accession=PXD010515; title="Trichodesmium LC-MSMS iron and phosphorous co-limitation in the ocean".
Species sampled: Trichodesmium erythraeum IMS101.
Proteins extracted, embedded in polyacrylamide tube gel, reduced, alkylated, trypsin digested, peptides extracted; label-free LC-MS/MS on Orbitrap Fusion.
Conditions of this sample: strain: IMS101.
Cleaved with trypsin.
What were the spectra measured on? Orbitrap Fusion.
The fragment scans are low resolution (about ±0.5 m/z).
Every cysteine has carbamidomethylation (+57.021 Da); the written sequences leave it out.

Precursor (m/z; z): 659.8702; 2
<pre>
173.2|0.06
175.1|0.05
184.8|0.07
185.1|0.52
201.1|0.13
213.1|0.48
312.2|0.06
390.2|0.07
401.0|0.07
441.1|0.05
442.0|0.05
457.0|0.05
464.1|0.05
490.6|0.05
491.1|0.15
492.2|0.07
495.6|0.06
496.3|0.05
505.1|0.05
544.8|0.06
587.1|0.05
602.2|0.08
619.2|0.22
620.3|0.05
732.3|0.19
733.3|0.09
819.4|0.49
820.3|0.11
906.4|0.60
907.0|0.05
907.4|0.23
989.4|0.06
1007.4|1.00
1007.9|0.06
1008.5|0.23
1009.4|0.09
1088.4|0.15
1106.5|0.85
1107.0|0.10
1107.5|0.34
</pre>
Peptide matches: {"VIVTSSLQTSAGR": "near certain"}
PTMs: none
Error: +0.5 ppm
Precursor neutral mass: 1317.726 Da
Stretches of unproven order: V1-I2, S10-G12
Peak assignments: 1007.4 = y10 | 1106.5 = y11 | 906.4 = y9 | 185.1 = a2 | 819.4 = y8 | 213.1 = b2 | 619.2 = y6 | 732.3 = y7 | 1088.4 = y11-H2O | 491.1 = y5 | 820.3 = y8 isotope | 733.3 = y7 isotope | 602.2 = y6-NH3 | 390.2 = y4 | 312.2 = b3 | 989.4 = y10-H2O | 544.8 = y11-H2O(2+) | 620.3 = y6 isotope | 175.1 = y1